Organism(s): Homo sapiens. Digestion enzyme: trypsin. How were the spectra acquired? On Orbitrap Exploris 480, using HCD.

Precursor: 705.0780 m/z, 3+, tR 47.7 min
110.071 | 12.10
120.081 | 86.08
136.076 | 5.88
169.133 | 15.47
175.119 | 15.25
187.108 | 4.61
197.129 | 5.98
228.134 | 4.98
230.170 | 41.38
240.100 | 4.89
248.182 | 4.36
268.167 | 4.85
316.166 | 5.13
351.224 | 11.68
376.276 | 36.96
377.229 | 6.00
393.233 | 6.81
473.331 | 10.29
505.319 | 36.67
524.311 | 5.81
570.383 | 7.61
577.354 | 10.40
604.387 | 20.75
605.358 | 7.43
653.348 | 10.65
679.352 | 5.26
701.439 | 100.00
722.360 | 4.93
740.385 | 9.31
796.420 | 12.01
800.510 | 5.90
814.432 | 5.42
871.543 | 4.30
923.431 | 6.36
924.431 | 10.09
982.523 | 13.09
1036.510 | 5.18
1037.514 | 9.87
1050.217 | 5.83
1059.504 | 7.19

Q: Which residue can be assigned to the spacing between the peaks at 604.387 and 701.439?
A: Gap: 97.052 | Match: proline (P) | Residue mass: 97.053

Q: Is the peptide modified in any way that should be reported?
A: Yes. Modification(s): a TMT 6/10/11-plex tag on K18.

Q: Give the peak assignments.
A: 376.276 -> y1 +K(tmt); 505.319 -> y2 +E; 604.387 -> y3 +V; 701.439 -> y4 +P; 351.224 -> y4²⁺; 800.510 -> y5 +V; 871.543 -> y6 +A; 187.108 -> b2 +VS; 814.432 -> b8; 982.523 -> b10 +PA; 268.167 -> b3-H2O; 796.420 -> b8-H2O; 169.133 -> int VP-CO; 197.129 -> int VP; 228.134 -> int VQ; 316.166 -> int PAF; 120.081 -> Imm-F; 230.170 -> tag ion

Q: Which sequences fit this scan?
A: {"VSVQLEASPAFLAVPVEK(tmt)": "99%"}

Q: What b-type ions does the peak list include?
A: b2, b8 and b10.

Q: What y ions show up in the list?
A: y1, y2, y3, y4, y5 and y6.

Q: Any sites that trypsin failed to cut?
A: No missed sites.

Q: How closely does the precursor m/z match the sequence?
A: Error +4.2 ppm vs. calculated m/z 705.0751.